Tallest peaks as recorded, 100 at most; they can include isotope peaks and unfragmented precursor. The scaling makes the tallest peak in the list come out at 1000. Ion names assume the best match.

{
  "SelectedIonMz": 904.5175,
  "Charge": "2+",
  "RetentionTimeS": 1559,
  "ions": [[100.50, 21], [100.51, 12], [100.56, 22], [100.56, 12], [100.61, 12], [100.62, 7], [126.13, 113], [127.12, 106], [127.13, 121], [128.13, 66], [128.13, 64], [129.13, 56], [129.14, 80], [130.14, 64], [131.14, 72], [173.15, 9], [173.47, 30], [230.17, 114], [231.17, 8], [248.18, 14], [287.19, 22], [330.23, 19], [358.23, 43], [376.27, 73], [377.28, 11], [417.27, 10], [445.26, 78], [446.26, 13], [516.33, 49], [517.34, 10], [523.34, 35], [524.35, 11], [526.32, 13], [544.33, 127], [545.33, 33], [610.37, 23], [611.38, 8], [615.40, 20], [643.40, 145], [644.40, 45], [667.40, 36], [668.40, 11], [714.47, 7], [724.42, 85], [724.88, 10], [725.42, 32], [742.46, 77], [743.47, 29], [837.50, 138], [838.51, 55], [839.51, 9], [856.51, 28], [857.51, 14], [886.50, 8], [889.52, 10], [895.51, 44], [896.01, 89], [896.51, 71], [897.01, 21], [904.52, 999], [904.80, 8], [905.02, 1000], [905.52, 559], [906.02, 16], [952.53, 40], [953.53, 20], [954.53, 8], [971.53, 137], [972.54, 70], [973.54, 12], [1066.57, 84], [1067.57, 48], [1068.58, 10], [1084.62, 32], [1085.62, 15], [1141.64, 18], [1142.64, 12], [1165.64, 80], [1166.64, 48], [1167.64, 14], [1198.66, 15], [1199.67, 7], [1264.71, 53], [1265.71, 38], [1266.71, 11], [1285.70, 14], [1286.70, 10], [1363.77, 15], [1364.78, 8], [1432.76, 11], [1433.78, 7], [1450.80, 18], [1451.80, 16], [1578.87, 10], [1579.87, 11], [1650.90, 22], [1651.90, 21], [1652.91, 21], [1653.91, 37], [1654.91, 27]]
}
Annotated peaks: 905.02: parent++ 13C, 904.52: parent++, 905.52: parent++ 13C2, 643.40: b5, 837.50: y6, 971.53: b8, 544.33: b4, 127.13: tag reporter, 230.17: whole tag, 126.13: tag reporter, 127.12: tag reporter, 896.01: parent-NH3++, 724.42: y5, 1066.57: y8, 129.14: tag reporter, 1165.64: y9, 445.26: b3, 742.46: b6, 376.27: y1, 131.14: tag reporter, 896.51: parent-NH3++ 13C, 972.54: b8 13C, 128.13: tag reporter, 130.14: tag reporter, 128.13: tag reporter, 129.13: tag reporter, 838.51: y6 13C, 1264.71: y10, 516.33: a4, 1067.57: y8 13C, 1166.64: y9 13C, 644.40: b5 13C, 895.51: parent-H2O++, 358.23: b2, 952.53: y7, 1265.71: y10 13C, 667.40: y4, 523.34: y2, 545.33: b4 13C, 725.42: y5 13C, 1084.62: b9, 743.47: b6 13C, 856.51: b7, 610.37: y3, 287.19: b1, 897.01: parent-NH3++ 13C2, 615.40: a5, 953.53: y7 13C, 330.23: a2, 1450.80: y12, 1141.64: b10, 1451.80: y12 13C, 906.02: parent++ 13C3, 1085.62: b9 13C, 1198.66: b11, 1363.77: y11, 1285.70: b12, 857.51: b7 13C, 1167.64: y9 13C2, 446.26: b3 13C, 526.32: b4-H2O, 973.54: b8 13C2, 1142.64: b10 13C, 1266.71: y10 13C2, 377.28: y1 13C, 668.40: y4 13C, 524.35: y2 13C, 1432.76: b13, 1068.58: y8 13C2, 517.34: a4 13C, 1286.70: b12 13C, 417.27: a3, 839.51: y6 13C2, 231.17: whole tag 13C, 611.38: y3 13C, 1364.78: y11 13C, 1199.67: b11 13C, 1433.78: y12-NH3, 714.47: a6
Leading candidate: (tmt)-GASVVVNDLGGSFK(tmt)
Match probability: 0.99
Not ruled out: none found
Molecular formula: C75[13C]8H136N18[15N]2O24; Bonds covered: 13 of 13; Protein match: Peroxisomal hydratase-dehydrogenase-epimerase (CTHT_0039010, G0S3V4); Stretches of unproven order: none

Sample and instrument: Material from Thermochaetoides thermophila was analysed. Recorded for this sample: strain: CGMCC 3.17990; material: mycelium; medium: CCM medium; time: 3 days growth; temperature: 30, 50 and 55 °C mixed in one TMT set; fraction: 11. Digestion protease: trypsin. Note that the data were acquired on Q Exactive Plus with HCD fragmentation.